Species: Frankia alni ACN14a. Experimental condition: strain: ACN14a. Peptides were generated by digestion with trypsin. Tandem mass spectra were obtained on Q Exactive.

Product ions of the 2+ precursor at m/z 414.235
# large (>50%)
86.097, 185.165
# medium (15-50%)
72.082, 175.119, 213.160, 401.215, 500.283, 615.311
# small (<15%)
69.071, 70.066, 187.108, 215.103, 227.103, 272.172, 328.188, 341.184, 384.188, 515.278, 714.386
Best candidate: IVDVPER 0.99
Modifications: none
Theoretical neutral mass: 826.4549 Da
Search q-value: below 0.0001
Protein match: Zinc-binding oxidoreductase (FRAAL1683, Q0RQ40)
Location: 14-20
Organism: Frankia alni
Observed mass: 826.455 Da
Residues the ladder does not order: P5-E6
Peak assignments:
imm(L/I): 86.097
a2: 185.165
y5: 615.311
y4: 500.283
y3: 401.215
y1: 175.119
b2: 213.160
imm(V): 72.082
y3-NH3: 384.188
b3: 328.188
y6: 714.386
imm(P): 70.066
int(VD-CO): 187.108
int(PE): 227.103
int(VD): 215.103